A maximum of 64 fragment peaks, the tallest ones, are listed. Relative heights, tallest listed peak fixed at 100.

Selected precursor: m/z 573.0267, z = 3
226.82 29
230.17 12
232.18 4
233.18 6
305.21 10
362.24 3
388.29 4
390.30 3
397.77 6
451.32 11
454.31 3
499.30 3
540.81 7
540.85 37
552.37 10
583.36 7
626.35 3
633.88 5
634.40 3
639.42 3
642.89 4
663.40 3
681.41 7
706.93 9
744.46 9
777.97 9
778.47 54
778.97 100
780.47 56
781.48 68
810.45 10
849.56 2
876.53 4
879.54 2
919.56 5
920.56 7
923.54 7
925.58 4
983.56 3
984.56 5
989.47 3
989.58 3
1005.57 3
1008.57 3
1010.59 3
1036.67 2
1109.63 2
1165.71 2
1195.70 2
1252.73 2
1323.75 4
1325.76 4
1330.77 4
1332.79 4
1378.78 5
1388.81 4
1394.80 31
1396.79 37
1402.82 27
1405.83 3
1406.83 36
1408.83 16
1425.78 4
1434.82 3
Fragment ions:
  451.32 y_1+ +K(+304.21)
  552.37 y_2+ +T
  681.41 y_3+ +E
  810.45 y_4+ +E
  923.54 y_5+ +I
  362.24 b_1+ +(+304.21)-G
  397.77 b_2++ +K(+304.21)
  454.31 b_3++ +I
  1036.67 b_4+ +E
  1165.71 b_5+ +E
  583.36 b_5++
  633.88 b_6++ +T
  663.40 y_3-H2O+
  305.21 tag ion
Top candidate: (+304.21)-GK(+304.21)IEETK(+304.21) (90%)
Modifications: a TMTpro tag on the N-terminus, a TMTpro tag on K2 and a TMTpro tag on K7; Elemental formula: C58[13C]21H136N12[15N]6O22; Calculated mass: 1716.0603 Da; Error: -1.2 ppm; Cleavages seen: 6 of 6; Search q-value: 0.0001; Source protein: Uncharacterized protein (Bd2443, Q6MKF1); Taxon: Bdellovibrio bacteriovorus; Stretches of unproven order: none

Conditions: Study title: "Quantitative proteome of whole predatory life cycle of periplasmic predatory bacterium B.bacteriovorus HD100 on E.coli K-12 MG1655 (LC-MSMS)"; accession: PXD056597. Sample from Bdellovibrio bacteriovorus HD100. Experimental condition: strain: HD100 and K-12 MG1655; material: cell pellet; genotype: wild type; medium: Ca/HEPES buffer. Digested with trypsin. Measurements were performed with Orbitrap Fusion Lumos as the instrument.